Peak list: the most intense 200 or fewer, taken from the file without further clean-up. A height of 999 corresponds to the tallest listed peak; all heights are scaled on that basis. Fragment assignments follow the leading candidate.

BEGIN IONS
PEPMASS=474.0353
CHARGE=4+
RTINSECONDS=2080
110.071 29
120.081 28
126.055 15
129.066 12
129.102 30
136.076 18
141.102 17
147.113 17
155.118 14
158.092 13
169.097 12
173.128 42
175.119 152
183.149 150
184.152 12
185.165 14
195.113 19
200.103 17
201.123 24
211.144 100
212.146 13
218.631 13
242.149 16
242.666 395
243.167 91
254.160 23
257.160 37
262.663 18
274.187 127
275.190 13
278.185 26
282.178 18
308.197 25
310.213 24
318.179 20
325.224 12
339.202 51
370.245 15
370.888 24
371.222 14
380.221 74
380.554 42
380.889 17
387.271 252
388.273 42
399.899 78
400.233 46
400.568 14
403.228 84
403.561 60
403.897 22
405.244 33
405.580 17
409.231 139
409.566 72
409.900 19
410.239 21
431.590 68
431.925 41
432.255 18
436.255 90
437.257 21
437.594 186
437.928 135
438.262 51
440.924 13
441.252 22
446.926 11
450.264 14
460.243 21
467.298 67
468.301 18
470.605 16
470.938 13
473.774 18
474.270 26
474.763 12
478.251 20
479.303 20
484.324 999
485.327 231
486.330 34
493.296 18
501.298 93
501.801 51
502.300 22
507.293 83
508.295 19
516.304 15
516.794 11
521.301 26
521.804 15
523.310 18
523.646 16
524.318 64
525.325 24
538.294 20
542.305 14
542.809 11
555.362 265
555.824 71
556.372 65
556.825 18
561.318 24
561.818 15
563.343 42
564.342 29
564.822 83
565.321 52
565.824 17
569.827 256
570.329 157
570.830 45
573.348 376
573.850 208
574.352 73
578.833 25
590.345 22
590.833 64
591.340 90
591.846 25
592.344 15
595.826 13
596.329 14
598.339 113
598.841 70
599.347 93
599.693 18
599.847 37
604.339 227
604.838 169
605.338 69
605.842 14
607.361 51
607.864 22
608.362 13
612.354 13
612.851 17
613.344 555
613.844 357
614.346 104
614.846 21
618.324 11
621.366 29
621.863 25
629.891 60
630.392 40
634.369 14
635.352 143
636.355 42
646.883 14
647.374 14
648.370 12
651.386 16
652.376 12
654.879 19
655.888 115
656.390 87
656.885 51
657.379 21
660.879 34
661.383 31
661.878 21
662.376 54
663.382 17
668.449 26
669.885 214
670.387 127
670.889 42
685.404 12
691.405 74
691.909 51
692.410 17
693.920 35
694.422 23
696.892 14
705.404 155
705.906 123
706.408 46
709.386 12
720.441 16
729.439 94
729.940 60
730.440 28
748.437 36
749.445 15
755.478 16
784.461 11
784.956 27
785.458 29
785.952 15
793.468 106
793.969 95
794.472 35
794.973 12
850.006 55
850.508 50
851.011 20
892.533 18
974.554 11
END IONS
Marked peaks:
* 110.071 = imm H
* 141.102 = internal AP-CO
* 158.092 = y1-NH3
* 169.097 = internal AP
* 173.128 = internal SL-CO
* 175.119 = y1
* 183.149 = internal PL-CO
* 184.152 = internal PL-CO+i
* 195.113 = b2
* 200.103 = internal QA
* 201.123 = internal SL
* 211.144 = internal PL
* 212.146 = internal PL+i
* 242.149 = internal LQ
* 242.666 = y4^2
* 243.167 = y4^2+i
* 254.160 = internal PR
* 257.160 = y2-NH3
* 274.187 = y2
* 275.190 = y2+i
* 278.185 = y5^2
* 308.197 = b3
* 310.213 = internal PLV
* 339.202 = internal PLQ
* 370.245 = y3-NH3
* 380.221 = b10^3
* 380.554 = b10^3+i
* 380.889 = b10^3+2i
* 387.271 = y3
* 388.273 = y3+i
* 409.231 = b11^3
* 409.566 = b11^3+i
* 409.900 = b11^3+2i
* 410.239 = internal PLQA
* 436.255 = b4
* 437.257 = b4+i
* 446.926 = b12^3
* 467.298 = y4-NH3
* 468.301 = y4-NH3+i
* 470.605 = b13^3
* 470.938 = b13^3+i
* 478.251 = internal PRHS
* 484.324 = y4
* 485.327 = y4+i
* 486.330 = y4+2i
* 501.298 = b9^2
* 501.801 = b9^2+i
* 502.300 = b9^2+2i
* 507.293 = b5
* 508.295 = b5+i
* 516.304 = y9-NH3^2
* 555.362 = y5
* 561.318 = b10-NH3^2
* 561.818 = b10-NH3^2+i
* 569.827 = b10^2
* 570.329 = b10^2+i
* 570.830 = b10^2+2i
* 573.348 = y10^2
* 573.850 = y10^2+i
* 574.352 = y10^2+2i
* 591.340 = internal PRHSL
* 592.344 = internal PRHSL+i
* 604.339 = b11-H2O^2
* 604.838 = b11-H2O^2+i
* 605.338 = b11-H2O^2+2i
* 605.842 = b11-H2O^2+3i
* 613.344 = b11^2
* 613.844 = b11^2+i
* 614.346 = b11^2+2i
* 614.846 = b11^2+3i
* 618.324 = b6-NH3
* 629.891 = y11^2
* 630.392 = y11^2+i
* 635.352 = b6
* 636.355 = b6+i
* 651.386 = internal PLQAQI
* 660.879 = b12-H2O^2
* 661.383 = b12-H2O^2+i
* 661.878 = b12-H2O^2+2i
* 662.376 = internal PRHSLA
* 663.382 = internal PRHSLA+i
* 668.449 = y6
* 669.885 = b12^2
* 670.387 = b12^2+i
* 670.889 = b12^2+2i
* 685.404 = y12-NH3^2
* 693.920 = y12^2
* 694.422 = y12^2+i
* 696.892 = b13-NH3^2
* 705.404 = b13^2
* 705.906 = b13^2+i
* 706.408 = b13^2+2i
* 720.441 = a7
* 729.439 = y13^2
* 729.940 = y13^2+i
* 730.440 = y13^2+2i
* 748.437 = b7
* 749.445 = b7+i
* 755.478 = y7
* 784.461 = y14-H2O^2
* 784.956 = y14-NH3^2
* 785.458 = y14-NH3^2+i
* 793.468 = y14^2
* 793.969 = y14^2+i
* 794.472 = y14^2+2i
* 794.973 = y14^2+3i
* 850.006 = y15^2
* 850.508 = y15^2+i
* 851.011 = y15^2+2i
* 892.533 = y8
Top candidate: PPLQAQIPRHSLAPLVR - 0.99
PTMs: none | Explained intensity: 74% | Cleavages seen: 14 of 16 | Stretches of unproven order: P8-R9

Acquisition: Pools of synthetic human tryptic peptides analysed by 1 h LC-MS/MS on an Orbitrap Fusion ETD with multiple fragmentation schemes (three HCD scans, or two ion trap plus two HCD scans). Experimental condition: run type: standard. Fragmentation = HCD. The sample consists of synthetic peptides.